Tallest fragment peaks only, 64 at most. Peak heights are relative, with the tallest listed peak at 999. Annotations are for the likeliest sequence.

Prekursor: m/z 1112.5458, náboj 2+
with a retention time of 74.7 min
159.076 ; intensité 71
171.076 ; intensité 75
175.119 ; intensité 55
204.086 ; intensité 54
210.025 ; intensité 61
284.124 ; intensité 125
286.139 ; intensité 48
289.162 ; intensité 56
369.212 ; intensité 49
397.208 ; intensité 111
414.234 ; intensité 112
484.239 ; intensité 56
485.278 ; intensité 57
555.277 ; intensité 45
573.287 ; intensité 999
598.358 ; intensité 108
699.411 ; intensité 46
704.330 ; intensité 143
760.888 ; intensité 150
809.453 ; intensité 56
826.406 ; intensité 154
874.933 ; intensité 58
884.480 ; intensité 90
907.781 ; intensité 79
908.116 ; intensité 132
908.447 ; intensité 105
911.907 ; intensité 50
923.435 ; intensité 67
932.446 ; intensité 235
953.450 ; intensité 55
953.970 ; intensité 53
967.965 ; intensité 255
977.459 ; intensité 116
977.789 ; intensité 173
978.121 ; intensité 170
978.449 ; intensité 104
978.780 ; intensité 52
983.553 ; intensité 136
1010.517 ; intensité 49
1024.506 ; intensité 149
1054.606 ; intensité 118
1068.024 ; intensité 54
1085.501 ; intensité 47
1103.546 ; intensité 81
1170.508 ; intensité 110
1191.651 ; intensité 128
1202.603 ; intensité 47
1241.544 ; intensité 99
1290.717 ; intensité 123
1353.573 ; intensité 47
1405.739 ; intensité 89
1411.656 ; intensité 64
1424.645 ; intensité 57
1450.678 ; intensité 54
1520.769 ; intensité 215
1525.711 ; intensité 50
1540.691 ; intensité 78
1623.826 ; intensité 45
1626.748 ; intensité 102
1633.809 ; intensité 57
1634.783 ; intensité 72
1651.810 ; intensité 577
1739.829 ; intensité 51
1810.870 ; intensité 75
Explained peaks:
ion	m/z
y(6)	573.287
y(7)	704.330
y(11)	1170.508
y(12)	1241.544
y(14)	1411.656
y(15)	1525.711
y(16)	1626.748
y(17)	1739.829
y(18)	1810.870
b(4)	414.234
b(5)	485.278
b(6)	598.358
b(7)	699.411
b(9)	884.480
b(10)	983.553
b(12)	1191.651
b(13)	1290.717
b(14)	1405.739
b(15)	1520.769
b(15)^2	760.888
b(16)	1651.810
b(16)^2	826.406
b(17)^2	874.933
b(18)^2	932.446
b(19)^2	967.965
b(20)^2	1024.506
b(21)^2	1068.024
y(2)-H2O	159.076
y(6)-H2O	555.277
b(4)-NH3	397.208
b(16)-H2O	1633.809
b(16)-NH3	1634.783
b(18)-H2O^2	923.435
p-H2O^2	1103.546
int. PN[Deamidated]A	284.124
int. VAD	286.139
int. PN[Deamidated]ALS	484.239
Best hit: KVADALTNAVAHVDDMPN[Deamidated]ALSA (very strong)
Molecular formula: C94H154N26O34S
Calculated monoisotopic mass: 2223.0841 Da
Precursor error: -3.2 ppm
Intensity explained: 72%
Taxon: Homo sapiens
Measured neutral mass: 2223.077 Da
Residues whose order the peaks leave open: K1-D4

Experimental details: Sample from Homo sapiens. Conditions of this sample: material: lung tissue; clinical group: lung adenocarcinoma tumor; method: nanoLC-MS/MS, Q Exactive Plus, data-dependent, label-free. Precursor fragmentation: HCD.